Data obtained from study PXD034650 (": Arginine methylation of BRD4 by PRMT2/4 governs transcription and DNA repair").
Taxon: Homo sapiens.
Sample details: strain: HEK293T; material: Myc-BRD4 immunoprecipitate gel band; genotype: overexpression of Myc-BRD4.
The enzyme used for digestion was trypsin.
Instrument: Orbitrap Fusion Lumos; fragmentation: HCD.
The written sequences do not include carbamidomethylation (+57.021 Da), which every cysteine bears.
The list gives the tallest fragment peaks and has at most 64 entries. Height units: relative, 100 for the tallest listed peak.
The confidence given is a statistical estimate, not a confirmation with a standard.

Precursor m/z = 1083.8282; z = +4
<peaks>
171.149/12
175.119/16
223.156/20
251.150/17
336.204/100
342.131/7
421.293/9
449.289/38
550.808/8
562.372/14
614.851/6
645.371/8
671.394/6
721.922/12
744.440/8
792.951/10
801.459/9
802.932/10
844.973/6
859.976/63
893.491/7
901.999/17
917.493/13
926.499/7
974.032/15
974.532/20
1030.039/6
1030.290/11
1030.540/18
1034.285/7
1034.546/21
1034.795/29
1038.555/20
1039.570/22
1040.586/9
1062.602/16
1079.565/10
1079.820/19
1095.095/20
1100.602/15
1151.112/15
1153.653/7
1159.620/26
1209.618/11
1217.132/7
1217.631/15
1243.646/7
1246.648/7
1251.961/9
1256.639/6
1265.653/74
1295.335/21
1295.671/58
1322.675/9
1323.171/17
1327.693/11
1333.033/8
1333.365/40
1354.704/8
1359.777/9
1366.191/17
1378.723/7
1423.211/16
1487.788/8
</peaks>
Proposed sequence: VVHIIQSREPSLKNSNPDEIEIDFETLKPSTLRELER [secure, 99%]
Elemental formula: C189H311N53O63; Intensity explained: 77%; Protein match: Bromodomain-containing protein 4 (BRD4, O60885); Residues: 633-669
Explained peaks: 171.15 a2 | 175.12 y1 | 223.16 internal-HI-CO | 251.15 internal-HI | 336.20 b3 | 342.13 internal-PDE | 421.29 a4 | 449.29 b4 | 550.81 y9++ | 562.37 b5 | 614.85 y10++ | 671.39 y11++ | 721.92 y12++ | 744.44 b13++ | 792.95 b14-NH3++ | 801.46 b14++ | 844.97 b15++ | 859.98 y14++ | 893.49 b16-NH3++ | 902.00 b16++ | 917.49 y15++ | 974.03 y16++ | 974.53 y16++ isotope | 1030.04 y17-NH3++ | 1038.56 y17++ | 1062.60 b9 | 1079.57 parent-NH3++++ | 1079.82 parent-NH3++++ isotope | 1095.10 y18++ | 1100.60 y9 | 1151.11 y19-NH3++ | 1159.62 y19++ | 1217.13 y20++ | 1217.63 y20++ isotope | 1256.64 y21-H2O++ | 1265.65 y21++ | 1295.34 y33+++ | 1295.67 y33+++ isotope | 1322.68 y22++ | 1323.17 y22++ isotope | 1333.03 y34+++ | 1359.78 b12 | 1366.19 y23++ | 1378.72 y35+++ | 1423.21 y24++